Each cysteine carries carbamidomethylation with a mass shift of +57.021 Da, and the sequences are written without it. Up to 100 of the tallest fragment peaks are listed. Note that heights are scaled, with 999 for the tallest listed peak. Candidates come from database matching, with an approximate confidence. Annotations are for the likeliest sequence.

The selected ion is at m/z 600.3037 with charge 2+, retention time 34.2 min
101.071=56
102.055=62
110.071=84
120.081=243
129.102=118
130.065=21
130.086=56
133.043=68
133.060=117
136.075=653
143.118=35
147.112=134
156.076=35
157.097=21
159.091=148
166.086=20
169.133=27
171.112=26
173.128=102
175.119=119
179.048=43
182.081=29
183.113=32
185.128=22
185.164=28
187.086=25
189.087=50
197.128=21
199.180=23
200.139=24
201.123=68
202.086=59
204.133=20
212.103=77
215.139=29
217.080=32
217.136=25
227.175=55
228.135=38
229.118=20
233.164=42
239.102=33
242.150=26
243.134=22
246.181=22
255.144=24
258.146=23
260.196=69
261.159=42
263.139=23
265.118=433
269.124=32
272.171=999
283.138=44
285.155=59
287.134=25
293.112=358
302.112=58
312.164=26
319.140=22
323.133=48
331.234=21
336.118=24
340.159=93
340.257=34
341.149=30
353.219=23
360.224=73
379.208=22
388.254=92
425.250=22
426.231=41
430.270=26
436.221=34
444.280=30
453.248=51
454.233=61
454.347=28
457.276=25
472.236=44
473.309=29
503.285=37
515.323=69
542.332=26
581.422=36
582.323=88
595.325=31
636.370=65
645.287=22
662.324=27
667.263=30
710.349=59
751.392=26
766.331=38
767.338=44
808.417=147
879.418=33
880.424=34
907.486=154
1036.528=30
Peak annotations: y1+ +K = 147.112, y2+ +V = 246.181, y3+ +N = 360.224, y4+ +L = 473.309, y5+ +Y = 636.370, y6+ +D = 751.392, y7+ +G = 808.417, y8+ +V = 907.486, y9+ +E = 1036.528, b2+ +YE = 293.112, y1-H2O+ = 129.102, y1-NH3+ = 130.086, a2+ = 265.118, internal GDY = 336.118, imm. E = 102.055, imm. Y = 136.075
Likeliest peptide: YEVGDYLNVK [0.99]
Mass error: +4.9 ppm; Intensity explained: 34%; Order not shown by the fragments: none

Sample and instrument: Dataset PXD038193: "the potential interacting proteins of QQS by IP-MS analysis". The sample was sourced from Arabidopsis thaliana. Experimental condition: material: anthers; time: flower stage 12-15; genotype: QQS overexpression (35S:QQS-GFP); extract: anti-GFP immunoprecipitation. The protein sample was treated with trypsin for digestion. Which instrument and fragmentation? LTQ and HCD.